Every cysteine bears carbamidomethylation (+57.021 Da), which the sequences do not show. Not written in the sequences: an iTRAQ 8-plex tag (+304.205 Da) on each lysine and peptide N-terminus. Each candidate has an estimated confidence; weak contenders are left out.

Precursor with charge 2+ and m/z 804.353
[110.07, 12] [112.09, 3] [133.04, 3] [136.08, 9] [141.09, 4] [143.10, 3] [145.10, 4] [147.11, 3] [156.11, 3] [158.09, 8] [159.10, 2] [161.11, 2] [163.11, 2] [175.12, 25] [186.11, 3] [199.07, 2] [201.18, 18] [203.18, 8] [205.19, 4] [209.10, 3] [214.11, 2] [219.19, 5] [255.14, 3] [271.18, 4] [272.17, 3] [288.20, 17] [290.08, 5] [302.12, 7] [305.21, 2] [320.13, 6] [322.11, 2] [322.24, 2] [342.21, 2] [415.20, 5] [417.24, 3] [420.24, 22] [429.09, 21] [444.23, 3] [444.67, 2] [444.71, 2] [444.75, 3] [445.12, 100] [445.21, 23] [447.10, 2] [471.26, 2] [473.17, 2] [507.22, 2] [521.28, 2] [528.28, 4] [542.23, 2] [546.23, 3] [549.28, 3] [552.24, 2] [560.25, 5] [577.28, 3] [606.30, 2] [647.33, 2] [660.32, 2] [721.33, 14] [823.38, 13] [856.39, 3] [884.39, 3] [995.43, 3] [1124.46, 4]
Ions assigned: imm R-NH3 112.09, imm C(cam) 133.04, imm Y 136.08, y1-NH3 158.09, y1 175.12, y2-NH3 271.18, y2 288.20, intact tag 305.21, y3 417.24, b1 420.24, a2 521.28, b2 549.28, y4-NH3 560.25, y4 577.28, b3 606.30, y5-CH4SO 660.32, b4 721.33, y6-CH4SO 823.38, a5 856.39, b5 884.39, y8-CH4SO 995.43, y9-CH4SO 1124.46
Candidates:
* DEGDYM(ox)CELR 99%
Mods: oxidation on M6 | Calculated monoisotopic mass: 1606.6910 Da | Observed mass: 1606.691 Da | Residues the ladder does not order: none

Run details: The specimen is from Rattus rattus. Recorded for this sample: material: INS-1E insulinoma cells; strain: INS-1E. Peptides were produced with trypsin as the protease. Mass spectrometer: LTQ Orbitrap Velos. Fragmentation method: HCD.